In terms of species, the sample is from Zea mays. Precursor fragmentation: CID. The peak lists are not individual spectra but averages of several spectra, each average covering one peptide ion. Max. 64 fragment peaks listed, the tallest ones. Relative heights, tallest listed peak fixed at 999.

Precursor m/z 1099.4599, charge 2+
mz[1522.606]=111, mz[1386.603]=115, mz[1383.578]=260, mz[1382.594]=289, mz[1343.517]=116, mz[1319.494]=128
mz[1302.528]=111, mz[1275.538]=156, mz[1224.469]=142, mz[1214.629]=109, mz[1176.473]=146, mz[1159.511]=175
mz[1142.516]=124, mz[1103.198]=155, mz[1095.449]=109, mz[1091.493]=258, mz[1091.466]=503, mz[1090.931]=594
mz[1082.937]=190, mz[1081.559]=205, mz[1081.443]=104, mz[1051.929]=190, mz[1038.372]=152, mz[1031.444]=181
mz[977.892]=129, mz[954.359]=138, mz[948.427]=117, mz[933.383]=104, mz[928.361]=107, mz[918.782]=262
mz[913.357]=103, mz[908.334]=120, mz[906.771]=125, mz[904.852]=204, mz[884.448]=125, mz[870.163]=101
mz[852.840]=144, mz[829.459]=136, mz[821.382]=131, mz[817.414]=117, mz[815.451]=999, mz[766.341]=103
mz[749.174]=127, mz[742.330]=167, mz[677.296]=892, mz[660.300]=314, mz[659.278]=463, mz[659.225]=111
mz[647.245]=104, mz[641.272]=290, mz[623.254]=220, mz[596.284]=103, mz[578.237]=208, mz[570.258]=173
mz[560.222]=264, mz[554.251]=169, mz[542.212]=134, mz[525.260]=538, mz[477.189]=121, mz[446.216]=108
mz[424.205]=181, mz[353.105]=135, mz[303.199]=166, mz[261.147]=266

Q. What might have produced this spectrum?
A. ASSSGSTVSC[Carbamidomethyl]DQGFC[Carbamidomethyl]AATYGGK
Match probability: 99%

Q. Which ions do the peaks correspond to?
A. y3+ at 261.147, y4+ at 424.205, b6+ at 477.189, y5+ at 525.260, b7-H2O+ at 560.222, b7+ at 578.237, y6+ at 596.284, b8-H2O+ at 659.278, b8+ at 677.296, y16-NH3++ at 852.840, y17++ at 904.852, y18++ at 933.383, y10+ at 1031.444, prec-NH3++ at 1090.931, y11-NH3+ at 1142.516, y11+ at 1159.511, b13+ at 1224.469

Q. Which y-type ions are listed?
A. y3, y4, y5, y6, y10, y11, y17 and y18.

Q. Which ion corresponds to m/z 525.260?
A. m/z 525.260, ion y5+, the last 5 residues (TYGGK), charge 1+.